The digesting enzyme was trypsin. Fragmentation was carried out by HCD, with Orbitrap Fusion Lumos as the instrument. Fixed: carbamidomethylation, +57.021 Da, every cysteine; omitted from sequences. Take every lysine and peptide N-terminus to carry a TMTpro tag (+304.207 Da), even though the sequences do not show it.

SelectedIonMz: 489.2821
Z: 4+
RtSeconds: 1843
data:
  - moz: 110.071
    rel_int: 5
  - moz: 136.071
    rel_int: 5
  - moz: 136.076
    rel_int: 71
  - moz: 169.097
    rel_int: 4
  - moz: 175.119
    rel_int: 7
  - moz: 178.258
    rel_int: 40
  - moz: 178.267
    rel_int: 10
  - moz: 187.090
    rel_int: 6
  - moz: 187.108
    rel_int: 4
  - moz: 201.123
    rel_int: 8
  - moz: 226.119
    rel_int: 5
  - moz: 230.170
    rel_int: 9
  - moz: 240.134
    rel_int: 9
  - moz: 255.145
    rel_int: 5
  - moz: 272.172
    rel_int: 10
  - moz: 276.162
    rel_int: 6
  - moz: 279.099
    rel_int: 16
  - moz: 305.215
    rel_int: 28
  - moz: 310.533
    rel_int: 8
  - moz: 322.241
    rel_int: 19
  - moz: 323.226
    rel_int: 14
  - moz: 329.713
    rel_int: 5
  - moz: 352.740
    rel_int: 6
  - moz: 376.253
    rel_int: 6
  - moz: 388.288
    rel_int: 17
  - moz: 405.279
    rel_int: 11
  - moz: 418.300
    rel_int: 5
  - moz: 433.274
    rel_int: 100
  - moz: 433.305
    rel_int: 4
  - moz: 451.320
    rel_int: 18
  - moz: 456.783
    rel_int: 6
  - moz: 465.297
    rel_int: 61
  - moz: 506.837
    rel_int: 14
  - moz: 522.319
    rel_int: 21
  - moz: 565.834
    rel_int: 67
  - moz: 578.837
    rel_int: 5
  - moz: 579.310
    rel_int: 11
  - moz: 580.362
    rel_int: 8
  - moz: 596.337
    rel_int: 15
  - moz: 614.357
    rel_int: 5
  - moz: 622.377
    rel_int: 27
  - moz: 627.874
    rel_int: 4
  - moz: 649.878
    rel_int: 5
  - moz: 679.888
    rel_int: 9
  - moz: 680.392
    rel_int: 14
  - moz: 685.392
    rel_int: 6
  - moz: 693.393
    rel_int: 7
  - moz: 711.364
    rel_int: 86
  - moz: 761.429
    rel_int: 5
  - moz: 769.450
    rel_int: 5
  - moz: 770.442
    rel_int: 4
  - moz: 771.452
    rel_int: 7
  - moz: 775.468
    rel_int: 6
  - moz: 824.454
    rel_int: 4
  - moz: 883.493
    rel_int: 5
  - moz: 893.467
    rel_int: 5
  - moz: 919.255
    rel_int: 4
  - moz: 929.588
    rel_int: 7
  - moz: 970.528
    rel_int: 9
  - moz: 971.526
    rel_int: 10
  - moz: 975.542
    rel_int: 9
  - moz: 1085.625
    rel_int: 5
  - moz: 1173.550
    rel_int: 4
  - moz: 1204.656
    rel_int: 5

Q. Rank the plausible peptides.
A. QYDISNPQKPR
Confidence: confident
Competing matches: none in contention

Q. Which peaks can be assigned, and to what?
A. 175.119 [y1], 272.172 [y2], 352.740 [y3^2], 929.588 [y5], 465.297 [y5^2], 310.533 [y5^3], 522.319 [y6^2], 565.834 [y7^2], 622.377 [y8^2], 679.888 [y9^2], 761.429 [y10^2], 433.274 [b1], 596.337 [b2], 711.364 [b3], 824.454 [b4], 255.145 [y2-NH3], 456.783 [y5-NH3^2], 579.310 [b2-NH3], 893.467 [b5-H2O], 405.279 [a1], 201.123 [int. IS], 226.119 [int. PQ], 279.099 [int. YD], 136.076 [imm(Y)], 305.215 [cleaved tag], 680.392 [y9^2 isotope]

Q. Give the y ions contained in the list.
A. y1, y2, y3, y5, y6, y7, y8, y9 and y10.